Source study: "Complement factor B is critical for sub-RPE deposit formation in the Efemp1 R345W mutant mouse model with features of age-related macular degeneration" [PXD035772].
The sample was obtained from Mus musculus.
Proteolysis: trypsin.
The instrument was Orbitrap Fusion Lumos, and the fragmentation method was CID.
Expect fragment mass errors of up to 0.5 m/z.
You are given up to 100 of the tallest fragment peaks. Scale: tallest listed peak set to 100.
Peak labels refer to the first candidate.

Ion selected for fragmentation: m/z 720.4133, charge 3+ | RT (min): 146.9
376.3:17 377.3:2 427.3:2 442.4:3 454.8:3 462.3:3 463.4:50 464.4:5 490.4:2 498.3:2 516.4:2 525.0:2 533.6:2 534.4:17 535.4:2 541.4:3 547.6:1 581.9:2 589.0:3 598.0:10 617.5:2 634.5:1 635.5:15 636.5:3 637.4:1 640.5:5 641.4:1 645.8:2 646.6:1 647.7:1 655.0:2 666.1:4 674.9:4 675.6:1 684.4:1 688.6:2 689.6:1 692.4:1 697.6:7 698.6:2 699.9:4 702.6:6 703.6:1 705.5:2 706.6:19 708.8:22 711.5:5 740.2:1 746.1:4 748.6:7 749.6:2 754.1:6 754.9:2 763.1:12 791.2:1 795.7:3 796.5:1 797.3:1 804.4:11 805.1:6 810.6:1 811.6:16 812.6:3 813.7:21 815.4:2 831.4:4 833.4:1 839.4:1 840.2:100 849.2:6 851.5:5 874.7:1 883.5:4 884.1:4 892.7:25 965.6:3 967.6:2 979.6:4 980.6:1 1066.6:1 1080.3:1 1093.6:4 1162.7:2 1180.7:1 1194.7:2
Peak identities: b15-H2O++ 840.2; y2 463.4; b16++ 892.7; b14++ 813.7; b12++ 706.6; y3 534.4; y1 376.3; b6 811.6; y4 635.5; b13++ 763.1; b14-H2O++ 804.4; b10++ 598.0; b5 697.6; y5 748.6; b15++ 849.2; b4 640.5; y2 M+1 464.4; y6 851.5; y11++ 674.9; b8 979.6; b16-H2O++ 883.5; b9 1093.6; b3 541.4; b10-H2O++ 589.0; b2 442.4; b6 M+1 812.6; y4 M+1 636.5; y7 965.6; b8++ 490.4; y3 M+1 535.4; b11++ 655.0; b5 M+1 698.6; y5 M+1 749.6; y1 M+1 377.3; b8 M+1 980.6; b4 M+1 641.4
Proposed sequence: (tmt)-VIVVGNPANTNCLTASK(tmt)
Probability: 0.99
PTMs: a TMT 6/10/11-plex tag on the N-terminus and a TMT 6/10/11-plex tag on K17 | Formula: C88[13C]8H165N23[15N]2O28S | Theoretical neutral mass: 2158.2186 Da | Precursor mass error: -0.2 ppm | Bonds covered: 14 of 16 | Stretches of unproven order: V1-I2, P7-A8